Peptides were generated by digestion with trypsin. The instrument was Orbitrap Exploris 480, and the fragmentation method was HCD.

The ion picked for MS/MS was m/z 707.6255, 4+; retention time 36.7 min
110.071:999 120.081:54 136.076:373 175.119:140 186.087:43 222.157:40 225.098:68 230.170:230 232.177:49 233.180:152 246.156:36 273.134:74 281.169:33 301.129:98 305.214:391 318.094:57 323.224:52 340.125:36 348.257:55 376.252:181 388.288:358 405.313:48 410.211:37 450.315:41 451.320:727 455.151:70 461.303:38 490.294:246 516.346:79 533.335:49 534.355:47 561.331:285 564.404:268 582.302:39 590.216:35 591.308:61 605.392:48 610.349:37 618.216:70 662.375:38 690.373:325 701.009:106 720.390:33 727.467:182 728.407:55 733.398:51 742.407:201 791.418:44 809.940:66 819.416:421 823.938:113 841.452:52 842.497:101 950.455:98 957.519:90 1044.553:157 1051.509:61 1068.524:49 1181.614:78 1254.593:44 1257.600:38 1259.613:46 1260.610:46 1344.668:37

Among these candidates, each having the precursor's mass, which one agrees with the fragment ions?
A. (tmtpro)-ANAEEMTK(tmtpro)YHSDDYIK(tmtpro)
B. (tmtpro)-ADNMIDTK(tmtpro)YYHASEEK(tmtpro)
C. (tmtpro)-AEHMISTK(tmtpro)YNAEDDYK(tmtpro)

(A)

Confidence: very strong
Ions assigned:
| m/z | ion |
|---|---|
| 110.07 | Imm-H |
| 451.32 | y(1) |
| 819.42 | b(5) |
| 305.21 | cleaved tag |
| 136.08 | Imm-Y |
| 690.37 | b(4) |
| 561.33 | b(3) |
| 564.40 | y(2) |
| 490.29 | b(2) |
| 742.41 | b(8)²⁺ |
| 727.47 | y(3) |
| 376.25 | b(1) |
| 1044.55 | y(6) |
| 823.94 | b(9)²⁺ |
| 701.01 | b(13)³⁺ |
| 842.50 | y(4) |
| 301.13 | YH internal |
| 950.46 | b(6) |
| 957.52 | y(5) |
| 516.35 | TK(tmtpro)-H2O internal |
| 1181.61 | y(7) |
| 273.13 | YH-CO internal |
| 455.15 | HSDD internal |
| 225.10 | HS internal |
| 1051.51 | b(7) |
| 591.31 | y(7)²⁺ |
| 318.09 | SDD internal |
| 348.26 | a(1) |
| 733.40 | b(8)-H2O²⁺ |
| 533.34 | a(3) |
| 534.36 | TK(tmtpro) internal |
| 791.42 | a(5) |
| 186.09 | NA internal |
| 582.30 | y(7)-H2O²⁺ |
| 662.38 | a(4) |
| 1344.67 | y(8) |
| 340.13 | HSD internal |